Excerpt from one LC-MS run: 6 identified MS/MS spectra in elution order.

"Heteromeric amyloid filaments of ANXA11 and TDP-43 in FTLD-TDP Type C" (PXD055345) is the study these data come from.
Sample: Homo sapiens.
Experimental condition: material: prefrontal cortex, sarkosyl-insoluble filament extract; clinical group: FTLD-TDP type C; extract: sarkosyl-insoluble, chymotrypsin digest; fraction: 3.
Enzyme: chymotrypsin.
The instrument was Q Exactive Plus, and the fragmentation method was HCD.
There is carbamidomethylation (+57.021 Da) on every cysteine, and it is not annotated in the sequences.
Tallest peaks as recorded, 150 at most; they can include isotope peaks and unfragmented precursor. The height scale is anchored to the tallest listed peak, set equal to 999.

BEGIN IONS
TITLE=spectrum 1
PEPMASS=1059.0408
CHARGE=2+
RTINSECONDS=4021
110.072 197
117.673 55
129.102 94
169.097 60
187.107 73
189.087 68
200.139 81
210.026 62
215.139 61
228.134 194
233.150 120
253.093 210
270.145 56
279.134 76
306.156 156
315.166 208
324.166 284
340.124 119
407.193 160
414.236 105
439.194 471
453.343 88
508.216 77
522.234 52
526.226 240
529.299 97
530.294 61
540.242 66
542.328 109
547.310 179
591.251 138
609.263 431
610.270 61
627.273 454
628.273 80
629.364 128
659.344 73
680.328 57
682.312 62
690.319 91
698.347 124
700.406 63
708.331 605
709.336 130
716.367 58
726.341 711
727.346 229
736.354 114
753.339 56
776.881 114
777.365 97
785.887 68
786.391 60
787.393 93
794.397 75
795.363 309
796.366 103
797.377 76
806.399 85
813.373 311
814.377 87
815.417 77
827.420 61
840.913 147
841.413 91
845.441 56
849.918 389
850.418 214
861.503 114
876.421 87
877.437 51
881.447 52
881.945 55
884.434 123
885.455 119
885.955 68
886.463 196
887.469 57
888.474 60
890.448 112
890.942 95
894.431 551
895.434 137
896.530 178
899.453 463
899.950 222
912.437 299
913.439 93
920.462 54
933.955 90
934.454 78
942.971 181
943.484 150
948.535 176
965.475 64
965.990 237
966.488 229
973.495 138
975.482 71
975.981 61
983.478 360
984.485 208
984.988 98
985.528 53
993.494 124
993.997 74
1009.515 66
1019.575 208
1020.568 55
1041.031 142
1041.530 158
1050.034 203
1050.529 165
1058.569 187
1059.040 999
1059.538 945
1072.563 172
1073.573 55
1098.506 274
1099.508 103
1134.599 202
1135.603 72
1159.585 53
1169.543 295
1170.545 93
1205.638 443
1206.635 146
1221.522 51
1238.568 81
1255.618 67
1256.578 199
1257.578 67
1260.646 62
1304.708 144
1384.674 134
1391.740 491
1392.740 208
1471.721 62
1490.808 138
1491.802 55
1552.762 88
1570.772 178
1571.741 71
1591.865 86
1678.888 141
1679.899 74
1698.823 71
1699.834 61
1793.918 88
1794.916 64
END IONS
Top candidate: VSHDSTVSVADASKSVQVSTL
Estimated probability: 99%
Bonds covered: 20 of 20 | Species: Homo sapiens
What each peak is:
* 110.072 = immonium H
* 169.097 = b2-H2O
* 187.107 = b2
* 189.087 = internal-ST
* 200.139 = internal-VQ-CO
* 215.139 = y2-H2O
* 228.134 = internal-VQ
* 233.150 = y2
* 253.093 = internal-HD
* 306.156 = b3-H2O
* 315.166 = internal-SVQ
* 324.166 = b3
* 340.124 = internal-SHD
* 414.236 = internal-SVQV
* 439.194 = b4
* 508.216 = b5-H2O
* 526.226 = b5
* 529.299 = y5-H2O
* 547.310 = y5
* 609.263 = b6-H2O
* 610.270 = b6-H2O isotope
* 627.273 = b6
* 628.273 = b6 isotope
* 698.347 = a7
* 708.331 = b7-H2O
* 709.336 = b7-H2O isotope
* 726.341 = b7
* 727.346 = b7 isotope
* 736.354 = b15++
* 776.881 = b16-H2O++
* 785.887 = b16++
* 786.391 = b16++ isotope
* 795.363 = b8-H2O
* 796.366 = b8-H2O isotope
* 813.373 = b8
* 814.377 = b8 isotope
* 840.913 = b17-H2O++
* 841.413 = b17-H2O++ isotope
* 849.918 = b17++
* 850.418 = b17++ isotope
* 861.503 = y8
* 890.448 = b18-H2O++
* 890.942 = b18-H2O++ isotope
* 894.431 = b9-H2O
* 895.434 = b9-H2O isotope
* 899.453 = b18++
* 899.950 = b18++ isotope
* 912.437 = b9
* 913.439 = b9 isotope
* 933.955 = b19-H2O++
* 934.454 = b19-H2O++ isotope
* 942.971 = b19++
* 948.535 = y9
* 965.475 = b10-H2O
* 965.990 = y19++
* 966.488 = y19++ isotope
* 983.478 = b10
* 984.485 = b10 isotope
* 993.494 = b20++
* 993.997 = b20++ isotope
* 1009.515 = y20++
* 1019.575 = y10
* 1050.034 = prec-H2O++
* 1050.529 = prec-H2O++ isotope
* 1059.040 = prec++
* 1059.538 = prec++ isotope
* 1098.506 = b11
* 1099.508 = b11 isotope
* 1134.599 = y11
* 1135.603 = y11 isotope
* 1169.543 = b12
* 1170.545 = b12 isotope
* 1205.638 = y12
* 1206.635 = y12 isotope
* 1238.568 = b13-H2O
* 1256.578 = b13
* 1257.578 = b13 isotope
* 1304.708 = y13
* 1384.674 = b14
* 1391.740 = y14
* 1392.740 = y14 isotope
* 1490.808 = y15
* 1491.802 = y15 isotope
* 1552.762 = b16-H2O
* 1570.772 = b16
* 1591.865 = y16
* 1678.888 = y17
* 1679.899 = y17 isotope
* 1698.823 = b17
* 1699.834 = b17 isotope
* 1793.918 = y18
* 1794.916 = y18 isotope

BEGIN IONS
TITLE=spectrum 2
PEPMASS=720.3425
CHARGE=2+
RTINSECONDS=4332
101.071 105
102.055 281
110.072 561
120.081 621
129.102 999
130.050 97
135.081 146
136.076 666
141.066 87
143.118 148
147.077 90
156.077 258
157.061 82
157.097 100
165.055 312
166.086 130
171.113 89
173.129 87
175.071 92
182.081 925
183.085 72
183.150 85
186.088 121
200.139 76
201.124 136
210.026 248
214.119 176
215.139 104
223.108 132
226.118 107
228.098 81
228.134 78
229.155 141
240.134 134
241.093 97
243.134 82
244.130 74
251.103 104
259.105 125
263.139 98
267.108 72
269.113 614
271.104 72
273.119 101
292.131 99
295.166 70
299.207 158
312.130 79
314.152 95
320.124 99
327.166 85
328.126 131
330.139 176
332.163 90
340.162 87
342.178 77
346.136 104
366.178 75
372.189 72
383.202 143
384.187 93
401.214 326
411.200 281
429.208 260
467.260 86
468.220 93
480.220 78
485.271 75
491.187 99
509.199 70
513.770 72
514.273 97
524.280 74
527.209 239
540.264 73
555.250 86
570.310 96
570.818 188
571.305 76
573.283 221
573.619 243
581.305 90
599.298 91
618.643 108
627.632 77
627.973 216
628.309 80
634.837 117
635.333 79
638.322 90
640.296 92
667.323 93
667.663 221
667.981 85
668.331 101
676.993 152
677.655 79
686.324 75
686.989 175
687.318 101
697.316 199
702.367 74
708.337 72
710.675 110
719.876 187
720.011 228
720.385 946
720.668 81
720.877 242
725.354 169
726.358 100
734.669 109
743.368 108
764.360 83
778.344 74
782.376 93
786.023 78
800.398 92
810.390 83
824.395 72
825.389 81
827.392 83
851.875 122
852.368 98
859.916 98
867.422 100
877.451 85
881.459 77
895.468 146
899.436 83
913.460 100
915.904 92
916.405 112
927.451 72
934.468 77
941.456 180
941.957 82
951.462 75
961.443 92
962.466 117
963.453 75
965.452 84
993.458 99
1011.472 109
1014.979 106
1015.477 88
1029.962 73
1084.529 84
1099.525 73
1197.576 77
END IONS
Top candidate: GGASGVGSGLGLGGGSSY
Estimated probability: 99%
Bonds covered: 12 of 17
What each peak is:
* 136.076 = immonium Y
* 182.081 = y1
* 183.085 = y1 isotope
* 186.088 = b3
* 214.119 = internal-GVG
* 226.118 = internal-SGV-H2O
* 228.134 = internal-GLG
* 244.130 = internal-SGV
* 251.103 = y2-H2O
* 259.105 = internal-GGGS
* 269.113 = y2
* 273.119 = b4
* 312.130 = b5-H2O
* 330.139 = b5
* 401.214 = a6
* 411.200 = b6-H2O
* 429.208 = b6
* 468.220 = b7-H2O
* 509.199 = y6-H2O
* 527.209 = y6
* 555.250 = b8-H2O
* 640.296 = y7
* 697.316 = y8
* 725.354 = b10-H2O
* 726.358 = b10-H2O isotope
* 743.368 = b10
* 782.376 = b11-H2O
* 800.398 = b11
* 810.390 = y9
* 867.422 = y10
* 895.468 = b12-H2O
* 913.460 = b12
* 993.458 = y12-H2O
* 1011.472 = y12
* 1084.529 = b15

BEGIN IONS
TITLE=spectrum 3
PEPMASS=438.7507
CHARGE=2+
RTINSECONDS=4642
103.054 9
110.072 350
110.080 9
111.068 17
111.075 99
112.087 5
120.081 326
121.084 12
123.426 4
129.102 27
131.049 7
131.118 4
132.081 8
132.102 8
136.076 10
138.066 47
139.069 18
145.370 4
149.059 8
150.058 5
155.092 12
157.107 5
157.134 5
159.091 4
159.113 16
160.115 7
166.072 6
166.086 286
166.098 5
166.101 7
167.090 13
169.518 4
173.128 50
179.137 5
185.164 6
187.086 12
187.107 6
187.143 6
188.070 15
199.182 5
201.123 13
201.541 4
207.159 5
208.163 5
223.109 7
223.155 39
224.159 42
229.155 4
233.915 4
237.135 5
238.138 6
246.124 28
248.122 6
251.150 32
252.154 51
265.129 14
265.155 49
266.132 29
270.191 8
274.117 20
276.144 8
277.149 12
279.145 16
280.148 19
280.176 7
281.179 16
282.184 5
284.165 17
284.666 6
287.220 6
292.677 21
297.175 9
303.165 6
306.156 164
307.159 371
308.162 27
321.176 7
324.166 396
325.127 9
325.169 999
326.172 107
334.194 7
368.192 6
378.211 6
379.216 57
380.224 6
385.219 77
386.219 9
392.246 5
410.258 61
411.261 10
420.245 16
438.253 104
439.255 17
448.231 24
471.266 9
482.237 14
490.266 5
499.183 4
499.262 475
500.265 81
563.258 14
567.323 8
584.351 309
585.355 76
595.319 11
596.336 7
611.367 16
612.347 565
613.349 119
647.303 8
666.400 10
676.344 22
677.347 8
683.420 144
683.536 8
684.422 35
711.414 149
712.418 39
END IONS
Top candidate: RLDNIVF
Estimated probability: 98%
Bonds covered: 5 of 6
What each peak is:
* 112.087 = immonium R-NH3
* 120.081 = immonium F
* 121.084 = immonium F isotope
* 166.086 = y1
* 167.090 = y1 isotope
* 265.155 = y2
* 270.191 = b2
* 368.192 = b3-NH3
* 385.219 = b3
* 386.219 = b3 isotope
* 471.266 = a4
* 482.237 = b4-NH3
* 499.262 = b4
* 500.265 = b4 isotope
* 584.351 = a5
* 585.355 = a5 isotope
* 595.319 = b5-NH3
* 612.347 = b5
* 613.349 = b5 isotope
* 683.420 = a6
* 684.422 = a6 isotope
* 711.414 = b6
* 712.418 = b6 isotope

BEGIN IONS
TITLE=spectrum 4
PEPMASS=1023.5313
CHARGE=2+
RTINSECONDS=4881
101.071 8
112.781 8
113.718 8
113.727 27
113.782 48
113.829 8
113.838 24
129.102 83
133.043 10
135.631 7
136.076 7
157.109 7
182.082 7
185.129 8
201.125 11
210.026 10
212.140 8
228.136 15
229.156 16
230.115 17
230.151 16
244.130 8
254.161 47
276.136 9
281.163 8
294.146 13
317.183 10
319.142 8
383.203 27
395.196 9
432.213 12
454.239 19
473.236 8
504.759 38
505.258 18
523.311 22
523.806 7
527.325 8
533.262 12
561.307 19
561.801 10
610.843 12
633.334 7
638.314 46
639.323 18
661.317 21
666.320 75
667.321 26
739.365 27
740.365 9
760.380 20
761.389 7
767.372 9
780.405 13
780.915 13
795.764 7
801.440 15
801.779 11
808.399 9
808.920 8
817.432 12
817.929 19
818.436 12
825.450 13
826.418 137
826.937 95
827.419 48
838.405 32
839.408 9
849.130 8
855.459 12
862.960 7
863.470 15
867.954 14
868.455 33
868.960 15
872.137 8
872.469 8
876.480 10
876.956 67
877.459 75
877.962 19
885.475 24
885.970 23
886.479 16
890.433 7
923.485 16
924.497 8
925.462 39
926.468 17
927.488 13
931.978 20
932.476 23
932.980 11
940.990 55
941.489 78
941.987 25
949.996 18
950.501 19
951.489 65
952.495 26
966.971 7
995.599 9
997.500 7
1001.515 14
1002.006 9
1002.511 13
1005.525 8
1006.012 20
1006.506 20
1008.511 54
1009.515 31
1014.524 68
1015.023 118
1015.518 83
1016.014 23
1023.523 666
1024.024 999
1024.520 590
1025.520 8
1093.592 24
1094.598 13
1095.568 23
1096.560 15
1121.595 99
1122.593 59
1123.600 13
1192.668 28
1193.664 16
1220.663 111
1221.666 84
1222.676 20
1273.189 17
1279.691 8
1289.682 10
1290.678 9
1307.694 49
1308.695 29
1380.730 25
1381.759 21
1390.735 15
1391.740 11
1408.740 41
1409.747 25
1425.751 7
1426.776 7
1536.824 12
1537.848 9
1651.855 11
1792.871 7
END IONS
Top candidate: RPEAPDTALGIVSTKDTQF
Estimated probability: 99%
Bonds covered: 16 of 18 | Species: Homo sapiens
What each peak is:
* 101.071 = immonium Q
* 185.129 = internal-AL
* 212.140 = internal-TK-H2O
* 230.115 = internal-TQ
* 230.151 = internal-TK
* 244.130 = internal-KD
* 254.161 = b2
* 276.136 = y2-H2O
* 294.146 = y2
* 317.183 = internal-STK
* 383.203 = b3
* 395.196 = y3
* 454.239 = b4
* 473.236 = internal-KDTQ
* 504.759 = b10++
* 505.258 = b10++ isotope
* 561.307 = b11++
* 638.314 = y5
* 639.323 = y5 isotope
* 666.320 = b6
* 667.321 = b6 isotope
* 739.365 = y6
* 740.365 = y6 isotope
* 767.372 = b7
* 817.432 = b16-H2O++
* 817.929 = b16-NH3++
* 818.436 = b16-NH3++ isotope
* 838.405 = b8
* 839.408 = b8 isotope
* 867.954 = b17-H2O++
* 868.455 = b17-NH3++
* 868.960 = b17-NH3++ isotope
* 876.956 = b17++
* 877.459 = b17++ isotope
* 877.962 = b17++ 2nd isotope
* 925.462 = y8
* 926.468 = y8 isotope
* 931.978 = b18-H2O++
* 932.476 = b18-H2O++ isotope
* 932.980 = b18-H2O++ 2nd isotope
* 940.990 = b18++
* 941.489 = b18++ isotope
* 941.987 = b18++ 2nd isotope
* 951.489 = b9
* 952.495 = b9 isotope
* 1008.511 = b10
* 1009.515 = b10 isotope
* 1014.524 = prec-H2O++
* 1015.023 = prec-NH3++
* 1015.518 = prec-NH3++ isotope
* 1016.014 = prec-NH3++ 2nd isotope
* 1023.523 = prec++
* 1024.024 = prec++ isotope
* 1024.520 = prec++ 2nd isotope
* 1093.592 = a11
* 1094.598 = a11 isotope
* 1095.568 = y10
* 1121.595 = b11
* 1122.593 = b11 isotope
* 1123.600 = b11 2nd isotope
* 1192.668 = a12
* 1193.664 = a12 isotope
* 1220.663 = b12
* 1221.666 = b12 isotope
* 1222.676 = b12 2nd isotope
* 1279.691 = y12
* 1289.682 = b13-H2O
* 1290.678 = b13-H2O isotope
* 1307.694 = b13
* 1308.695 = b13 isotope
* 1380.730 = y13
* 1390.735 = b14-H2O
* 1391.740 = b14-H2O isotope
* 1408.740 = b14
* 1409.747 = b14 isotope
* 1536.824 = b15
* 1651.855 = b16

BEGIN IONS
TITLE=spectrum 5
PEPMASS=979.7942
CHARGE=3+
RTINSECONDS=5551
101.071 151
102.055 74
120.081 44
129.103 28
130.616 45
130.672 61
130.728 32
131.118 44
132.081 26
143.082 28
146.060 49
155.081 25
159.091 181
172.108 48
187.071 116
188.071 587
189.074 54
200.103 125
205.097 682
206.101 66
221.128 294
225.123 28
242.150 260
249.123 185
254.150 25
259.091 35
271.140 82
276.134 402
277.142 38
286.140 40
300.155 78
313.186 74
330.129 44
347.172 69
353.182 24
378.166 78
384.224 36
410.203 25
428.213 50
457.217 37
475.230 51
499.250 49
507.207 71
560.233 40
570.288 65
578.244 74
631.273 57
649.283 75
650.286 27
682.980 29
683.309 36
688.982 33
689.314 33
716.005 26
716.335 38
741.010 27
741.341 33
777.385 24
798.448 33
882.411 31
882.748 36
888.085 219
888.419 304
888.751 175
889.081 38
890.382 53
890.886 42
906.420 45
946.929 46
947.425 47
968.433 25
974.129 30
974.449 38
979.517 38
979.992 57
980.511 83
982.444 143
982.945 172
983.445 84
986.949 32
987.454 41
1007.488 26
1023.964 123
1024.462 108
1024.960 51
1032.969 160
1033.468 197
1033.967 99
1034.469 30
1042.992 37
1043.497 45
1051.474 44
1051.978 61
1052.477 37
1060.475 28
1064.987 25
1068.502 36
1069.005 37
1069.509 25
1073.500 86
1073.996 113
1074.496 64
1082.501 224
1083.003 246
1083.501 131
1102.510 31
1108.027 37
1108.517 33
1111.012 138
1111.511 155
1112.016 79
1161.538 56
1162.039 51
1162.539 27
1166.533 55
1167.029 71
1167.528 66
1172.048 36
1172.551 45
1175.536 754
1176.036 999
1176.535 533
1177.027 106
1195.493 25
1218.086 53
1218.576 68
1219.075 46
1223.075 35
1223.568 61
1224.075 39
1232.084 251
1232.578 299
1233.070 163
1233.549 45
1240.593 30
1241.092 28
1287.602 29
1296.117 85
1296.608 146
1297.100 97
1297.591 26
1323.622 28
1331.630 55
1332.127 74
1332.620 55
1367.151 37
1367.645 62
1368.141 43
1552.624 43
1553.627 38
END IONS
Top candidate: TFEEAAKECENQDARLATVGELQAAW
Estimated probability: 99%
Bonds covered: 20 of 25 | Species: Homo sapiens
What each peak is:
* 101.071 = immonium Q
* 102.055 = immonium E
* 120.081 = immonium F
* 143.082 = internal-AA
* 159.091 = immonium W
* 172.108 = internal-QA-CO
* 187.071 = internal-DA
* 200.103 = internal-QA
* 205.097 = y1
* 206.101 = y1 isotope
* 221.128 = a2
* 242.150 = internal-LQ
* 249.123 = b2
* 259.091 = internal-EE
* 271.140 = internal-QAA
* 276.134 = y2
* 286.140 = internal-VGE
* 300.155 = internal-GEL
* 313.186 = internal-LQA
* 330.129 = internal-EEA
* 347.172 = y3
* 378.166 = b3
* 384.224 = internal-LQAA
* 428.213 = internal-GELQ
* 457.217 = y4-H2O
* 475.230 = y4
* 507.207 = b4
* 560.233 = b5-H2O
* 578.244 = b5
* 631.273 = b6-H2O
* 649.283 = b6
* 650.286 = b6 isotope
* 777.385 = b7
* 890.382 = b15++
* 890.886 = b15++ isotope
* 906.420 = b8
* 946.929 = b16++
* 947.425 = b16++ isotope
* 982.444 = b17++
* 982.945 = b17++ isotope
* 983.445 = b17++ 2nd isotope
* 1023.964 = b18-H2O++
* 1024.462 = b18-H2O++ isotope
* 1024.960 = b18-H2O++ 2nd isotope
* 1032.969 = b18++
* 1033.468 = b18++ isotope
* 1033.967 = b18++ 2nd isotope
* 1034.469 = b18++ 3rd isotope
* 1073.500 = b19-H2O++
* 1073.996 = b19-H2O++ isotope
* 1074.496 = b19-H2O++ 2nd isotope
* 1082.501 = b19++
* 1083.003 = b19++ isotope
* 1083.501 = b19++ 2nd isotope
* 1102.510 = b20-NH3++
* 1111.012 = b20++
* 1111.511 = b20++ isotope
* 1112.016 = b20++ 2nd isotope
* 1166.533 = b21-H2O++
* 1167.029 = b21-H2O++ isotope
* 1167.528 = b21-H2O++ 2nd isotope
* 1172.048 = y21-NH3++
* 1172.551 = y21-NH3++ isotope
* 1175.536 = b21++
* 1176.036 = b21++ isotope
* 1176.535 = b21++ 2nd isotope
* 1177.027 = b21++ 3rd isotope
* 1195.493 = b10
* 1223.075 = b22-H2O++
* 1223.568 = b22-NH3++
* 1224.075 = b22-NH3++ isotope
* 1232.084 = b22++
* 1232.578 = b22++ isotope
* 1233.070 = b22++ 2nd isotope
* 1287.602 = b23-NH3++
* 1296.117 = b23++
* 1296.608 = b23++ isotope
* 1297.100 = b23++ 2nd isotope
* 1297.591 = b23++ 3rd isotope
* 1331.630 = b24++
* 1332.127 = b24++ isotope
* 1332.620 = b24++ 2nd isotope
* 1367.151 = b25++
* 1367.645 = b25++ isotope
* 1368.141 = b25++ 2nd isotope
* 1552.624 = b13
* 1553.627 = b13 isotope

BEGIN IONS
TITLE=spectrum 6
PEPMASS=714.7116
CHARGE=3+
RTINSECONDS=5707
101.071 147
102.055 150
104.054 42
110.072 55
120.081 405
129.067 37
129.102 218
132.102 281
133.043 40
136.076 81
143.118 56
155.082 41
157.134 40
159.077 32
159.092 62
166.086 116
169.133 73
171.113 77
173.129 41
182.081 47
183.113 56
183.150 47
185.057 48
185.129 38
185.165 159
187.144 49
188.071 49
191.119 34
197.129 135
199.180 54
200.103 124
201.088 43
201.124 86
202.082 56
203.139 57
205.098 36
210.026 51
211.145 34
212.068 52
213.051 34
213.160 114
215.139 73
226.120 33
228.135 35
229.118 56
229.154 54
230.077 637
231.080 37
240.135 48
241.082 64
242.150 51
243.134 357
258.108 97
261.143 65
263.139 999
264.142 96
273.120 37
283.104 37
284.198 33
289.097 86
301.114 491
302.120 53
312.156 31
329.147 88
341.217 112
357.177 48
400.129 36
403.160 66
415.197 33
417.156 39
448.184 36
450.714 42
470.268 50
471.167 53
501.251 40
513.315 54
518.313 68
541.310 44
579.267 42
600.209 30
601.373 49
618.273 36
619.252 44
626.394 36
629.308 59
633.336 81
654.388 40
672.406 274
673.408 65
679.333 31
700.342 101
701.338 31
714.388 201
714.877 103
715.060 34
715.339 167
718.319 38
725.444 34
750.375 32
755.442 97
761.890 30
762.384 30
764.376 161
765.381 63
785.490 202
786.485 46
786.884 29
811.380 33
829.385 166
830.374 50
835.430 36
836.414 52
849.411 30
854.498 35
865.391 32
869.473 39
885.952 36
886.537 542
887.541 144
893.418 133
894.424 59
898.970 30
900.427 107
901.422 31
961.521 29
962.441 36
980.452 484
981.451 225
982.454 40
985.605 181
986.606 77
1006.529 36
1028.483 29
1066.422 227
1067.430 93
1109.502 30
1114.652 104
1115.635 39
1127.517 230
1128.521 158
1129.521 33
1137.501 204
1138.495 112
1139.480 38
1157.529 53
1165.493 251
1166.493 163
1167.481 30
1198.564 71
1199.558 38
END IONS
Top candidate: VIQCQAEAQEVTIARAIEL
Estimated probability: 99%
Bonds covered: 15 of 18 | Species: Homo sapiens
What each peak is:
* 101.071 = immonium Q
* 102.055 = immonium E
* 132.102 = y1
* 133.043 = immonium C(cam)
* 185.165 = a2
* 213.160 = b2
* 243.134 = y2-H2O
* 261.143 = y2
* 329.147 = internal-QAE
* 341.217 = b3
* 357.177 = internal-QEV
* 417.156 = internal-QCQ
* 501.251 = b4
* 601.373 = y5
* 629.308 = b5
* 654.388 = y6-H2O
* 672.406 = y6
* 673.408 = y6 isotope
* 700.342 = b6
* 785.490 = y7
* 811.380 = b7-H2O
* 829.385 = b7
* 886.537 = y8
* 887.541 = y8 isotope
* 900.427 = b8
* 985.605 = y9
* 986.606 = y9 isotope
* 1028.483 = b9
* 1114.652 = y10
* 1157.529 = b10